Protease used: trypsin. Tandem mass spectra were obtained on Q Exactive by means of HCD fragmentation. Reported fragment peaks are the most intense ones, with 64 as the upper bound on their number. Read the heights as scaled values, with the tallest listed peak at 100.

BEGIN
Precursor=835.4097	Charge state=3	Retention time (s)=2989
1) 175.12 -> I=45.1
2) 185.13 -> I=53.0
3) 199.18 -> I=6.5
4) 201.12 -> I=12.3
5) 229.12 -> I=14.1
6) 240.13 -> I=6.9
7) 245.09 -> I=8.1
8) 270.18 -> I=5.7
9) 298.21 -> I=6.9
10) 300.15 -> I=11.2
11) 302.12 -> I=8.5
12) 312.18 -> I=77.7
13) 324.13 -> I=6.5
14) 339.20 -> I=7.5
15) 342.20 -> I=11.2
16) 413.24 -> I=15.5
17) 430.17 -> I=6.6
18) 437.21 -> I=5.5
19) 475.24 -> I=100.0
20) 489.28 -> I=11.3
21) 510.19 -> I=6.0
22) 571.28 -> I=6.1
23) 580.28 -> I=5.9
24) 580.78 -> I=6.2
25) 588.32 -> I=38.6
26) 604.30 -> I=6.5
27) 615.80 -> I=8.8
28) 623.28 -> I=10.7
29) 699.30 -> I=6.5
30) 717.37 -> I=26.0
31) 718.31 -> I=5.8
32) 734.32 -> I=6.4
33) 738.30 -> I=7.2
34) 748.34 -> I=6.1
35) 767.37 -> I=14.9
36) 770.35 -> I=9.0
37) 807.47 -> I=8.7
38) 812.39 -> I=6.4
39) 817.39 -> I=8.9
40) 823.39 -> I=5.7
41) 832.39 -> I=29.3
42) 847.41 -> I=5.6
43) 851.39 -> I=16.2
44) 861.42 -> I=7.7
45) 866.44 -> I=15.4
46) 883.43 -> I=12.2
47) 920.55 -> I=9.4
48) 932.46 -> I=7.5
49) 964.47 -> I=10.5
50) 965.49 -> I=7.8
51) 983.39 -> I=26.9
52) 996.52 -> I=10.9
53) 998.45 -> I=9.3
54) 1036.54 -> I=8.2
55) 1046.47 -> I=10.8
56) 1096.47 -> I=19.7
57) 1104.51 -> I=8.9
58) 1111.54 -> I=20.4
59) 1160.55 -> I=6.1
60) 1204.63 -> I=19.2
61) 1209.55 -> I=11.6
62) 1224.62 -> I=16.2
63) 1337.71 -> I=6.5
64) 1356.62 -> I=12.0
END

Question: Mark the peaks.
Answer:
y1 175.12
y2 312.18
y3 475.24
y4 588.32
y5 717.37
y6 832.39
y7 983.39
y8 1096.47
y9 1209.55
y10 1356.62
y19++ 1160.55
b2 185.13
b3 298.21
b4 413.24
internal LD-CO 201.12
internal LD 229.12
internal DLA 300.15
internal GEH 324.13
internal ILD 342.20
internal GEHL 437.21

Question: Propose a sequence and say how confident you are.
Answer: AILDLADGEHLFILC(triox)DELYHR
Posterior probability: 0.90